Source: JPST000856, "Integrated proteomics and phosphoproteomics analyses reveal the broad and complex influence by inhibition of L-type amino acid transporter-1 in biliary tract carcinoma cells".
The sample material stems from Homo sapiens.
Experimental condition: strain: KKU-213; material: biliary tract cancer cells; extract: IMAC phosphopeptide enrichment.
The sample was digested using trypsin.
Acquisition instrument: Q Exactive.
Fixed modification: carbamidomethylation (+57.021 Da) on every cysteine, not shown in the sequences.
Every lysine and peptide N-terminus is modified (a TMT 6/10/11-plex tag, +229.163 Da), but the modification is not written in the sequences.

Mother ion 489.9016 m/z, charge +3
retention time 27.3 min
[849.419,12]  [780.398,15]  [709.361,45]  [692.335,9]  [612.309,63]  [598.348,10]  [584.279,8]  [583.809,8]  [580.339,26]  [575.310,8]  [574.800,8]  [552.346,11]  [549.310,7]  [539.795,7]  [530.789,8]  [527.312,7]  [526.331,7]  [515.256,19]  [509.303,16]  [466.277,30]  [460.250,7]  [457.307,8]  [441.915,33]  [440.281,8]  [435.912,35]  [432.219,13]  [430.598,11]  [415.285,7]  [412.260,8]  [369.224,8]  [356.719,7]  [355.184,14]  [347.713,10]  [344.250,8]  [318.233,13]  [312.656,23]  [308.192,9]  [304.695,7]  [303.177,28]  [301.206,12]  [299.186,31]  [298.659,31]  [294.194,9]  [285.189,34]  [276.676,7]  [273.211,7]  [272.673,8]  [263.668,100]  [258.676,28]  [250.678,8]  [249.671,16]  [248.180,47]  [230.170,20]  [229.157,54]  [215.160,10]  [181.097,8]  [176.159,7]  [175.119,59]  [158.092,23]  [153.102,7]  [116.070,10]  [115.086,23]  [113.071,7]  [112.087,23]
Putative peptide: ARS(ph)APPM(ox)EGAR, 90%
Mods: phosphorylation on S3 and oxidation on M7
Formula: C54[13C]4H100N18[15N]O21PS
Calculated monoisotopic mass: 1466.6904 Da
Bond coverage: 6 of 10
Protein: Prostate tumor-overexpressed gene 1 protein (PTOV1, Q86YD1)
Taxon: Homo sapiens
Precursor neutral mass: 1466.683 Da
Explained peaks:
y1 175.119
y3 303.177
y4 432.219
b1 301.206
b2 457.307
b2^2 229.157
b3^2 312.656
y1-17 158.092
y5-64 515.256
y6-64 612.309
y7-64 709.361
y8-64 780.398
b2-17 440.281
b3-98 526.331
b3-98^2 263.668
b4-98^2 299.186
b5-98^2 347.713
a1 273.211
imm R-17 112.087
intact tag 230.170